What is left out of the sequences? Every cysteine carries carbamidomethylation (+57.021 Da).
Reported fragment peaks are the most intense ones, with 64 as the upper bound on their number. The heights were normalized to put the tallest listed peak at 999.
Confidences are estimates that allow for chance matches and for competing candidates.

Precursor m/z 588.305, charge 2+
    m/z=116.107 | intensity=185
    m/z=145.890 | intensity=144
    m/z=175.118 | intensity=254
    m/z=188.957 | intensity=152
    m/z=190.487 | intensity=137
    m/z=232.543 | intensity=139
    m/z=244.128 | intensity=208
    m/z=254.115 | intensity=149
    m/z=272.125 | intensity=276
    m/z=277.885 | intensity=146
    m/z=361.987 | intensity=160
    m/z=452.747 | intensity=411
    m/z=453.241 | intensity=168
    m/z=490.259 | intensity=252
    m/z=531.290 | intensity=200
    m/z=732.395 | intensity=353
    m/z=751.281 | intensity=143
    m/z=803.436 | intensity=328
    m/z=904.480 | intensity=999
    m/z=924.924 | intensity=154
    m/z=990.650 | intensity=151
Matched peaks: 175.118 (y1+); 490.259 (y4+); 732.395 (y5+); 803.436 (y6+); 904.480 (y7+); 452.747 (y7++); 272.125 (b3+); 254.115 (b3-H2O+); 244.128 (a3+)
Best match: DGVTAK(gg)DVTR (0.99)
Share of listed intensity explained: 63%
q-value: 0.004
Protein: S-adenosylmethionine decarboxylase proenzyme (AMD1, P17707)
Protein positions: 196-205
Precursor neutral mass: 1174.595 Da
Residues the ladder does not order: D1-V3, D7-T9

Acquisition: The sample was prepared from Homo sapiens. Urea lysis with bortezomib; ubiquitylated proteins captured with biotinylated TR-TUBE and streptavidin beads, trypsin digestion, K-ε-GG antibody enrichment of di-Gly peptides, SDB/GC desalting; label-free LC-MS/MS on Q Exactive. Conditions of this sample: strain: HCT116; material: cells; health: colon carcinoma; treatment: untreated; dose: 0 M; time: 0 min; extract: di-Gly peptide enrichment of TUBE-captured ubiquitylated proteins. Enzymatic digestion was performed using trypsin. Source instrument: Q Exactive.